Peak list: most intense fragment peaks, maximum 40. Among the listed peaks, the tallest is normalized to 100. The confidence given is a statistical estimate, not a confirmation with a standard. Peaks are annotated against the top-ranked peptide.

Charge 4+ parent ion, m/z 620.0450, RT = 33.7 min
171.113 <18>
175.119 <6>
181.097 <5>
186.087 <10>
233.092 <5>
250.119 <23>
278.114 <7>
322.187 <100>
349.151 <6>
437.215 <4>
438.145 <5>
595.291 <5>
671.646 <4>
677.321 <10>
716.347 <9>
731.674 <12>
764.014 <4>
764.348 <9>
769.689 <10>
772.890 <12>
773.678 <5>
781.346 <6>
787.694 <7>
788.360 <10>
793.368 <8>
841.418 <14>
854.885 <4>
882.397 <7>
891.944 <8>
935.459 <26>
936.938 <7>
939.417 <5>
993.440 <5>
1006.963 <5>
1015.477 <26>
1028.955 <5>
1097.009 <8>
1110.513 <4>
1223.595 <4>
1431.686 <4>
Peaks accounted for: 175.119: y1 | 322.187: y2 | 437.215: y3 | 781.346: y6 | 882.397: y7 | 595.291: y9^2+ | 1431.686: y11 | 716.347: y11^2+ | 772.890: y12^2+ | 841.418: y13^2+ | 891.944: y14^2+ | 935.459: y15^2+ | 1015.477: y16^2+ | 677.321: y16^3+ | 1097.009: y17^2+ | 731.674: y17^3+ | 769.689: y18^3+ | 793.368: y19^3+ | 171.113: b2 | 1006.963: y16-NH3^2+ | 186.087: int(AN) | 250.119: int(NY-CO) | 278.114: int(NY) | 349.151: int(ANY) | 438.145: int(NYC(+57.02))
First choice: VANYC(+57.02)STHLLEH(+57.02)ITTNEDFR
Probability: 0.65
Also possible: VANYC(+57.02)STHLLE(+57.02)HITTNEDFR, 0.05; other, 0.30
Positional isomers that this scan does not fully resolve.
Neutral mass: 2476.151 Da

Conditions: The sample was sourced from Homo sapiens. Conditions of this sample: strain: HepG2; material: cells; genotype: overexpression of Flag/SBP-tagged PHF2; extract: anti-Flag affinity pull-down; treatment: bait: Flag/SBP-PHF2. Protease used: trypsin. Fragmentation was carried out by HCD, with Q Exactive as the instrument.